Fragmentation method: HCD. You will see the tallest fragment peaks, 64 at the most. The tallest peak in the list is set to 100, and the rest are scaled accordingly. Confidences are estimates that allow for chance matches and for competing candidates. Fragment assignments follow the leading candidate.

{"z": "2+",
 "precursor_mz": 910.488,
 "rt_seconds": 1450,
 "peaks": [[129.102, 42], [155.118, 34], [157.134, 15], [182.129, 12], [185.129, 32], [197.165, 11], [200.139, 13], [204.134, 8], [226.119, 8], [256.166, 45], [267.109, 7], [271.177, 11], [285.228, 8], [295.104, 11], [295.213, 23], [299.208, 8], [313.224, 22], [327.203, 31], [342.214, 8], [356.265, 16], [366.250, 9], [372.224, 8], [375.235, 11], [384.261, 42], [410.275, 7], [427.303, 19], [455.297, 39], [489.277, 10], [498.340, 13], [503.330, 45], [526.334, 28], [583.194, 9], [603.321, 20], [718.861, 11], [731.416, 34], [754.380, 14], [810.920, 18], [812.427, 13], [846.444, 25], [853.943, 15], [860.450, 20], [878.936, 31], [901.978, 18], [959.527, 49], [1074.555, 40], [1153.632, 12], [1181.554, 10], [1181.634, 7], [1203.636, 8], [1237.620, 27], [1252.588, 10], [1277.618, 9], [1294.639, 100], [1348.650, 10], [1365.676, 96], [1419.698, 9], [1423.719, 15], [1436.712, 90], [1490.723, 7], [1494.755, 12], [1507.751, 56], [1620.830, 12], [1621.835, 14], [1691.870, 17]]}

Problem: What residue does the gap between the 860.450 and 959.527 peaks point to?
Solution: With a residue mass of 99.068, valine (V) matches the gap of 99.077.

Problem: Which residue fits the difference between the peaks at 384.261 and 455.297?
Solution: Observed 71.036, residue mass 71.037, matched to alanine (A).

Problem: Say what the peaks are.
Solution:
375.235,y3
489.277,y4
603.321,y5
731.416,y6
860.450,y7
959.527,y8
1074.555,y9
1237.620,y10
1294.639,y11
1365.676,y12
1436.712,y13
718.861,y13 2+
1507.751,y14
754.380,y14 2+
1620.830,y15
810.920,y15 2+
1691.870,y16
846.444,y16 2+
200.139,b2
313.224,b3
384.261,b4
455.297,b5
526.334,b6
271.177,y2-NH3
1277.618,y11-NH3
1348.650,y12-NH3
1419.698,y13-NH3
1490.723,y14-NH3
182.129,b2-H2O
295.213,b3-H2O
366.250,b4-H2O
285.228,a3
356.265,a4
427.303,a5
498.340,a6
901.978,prec-NH3 2+
157.134,internal AL-CO
185.129,internal AL
256.166,internal ALA
327.203,internal ALAA
1621.835,y15 13C

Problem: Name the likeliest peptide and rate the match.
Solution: KALAAAGYDVEKNNSRI
Conf.: confident

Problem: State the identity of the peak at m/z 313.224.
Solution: m/z 313.224 is labelled b3, which refers to the first 3 residues (KAL), charge 1+.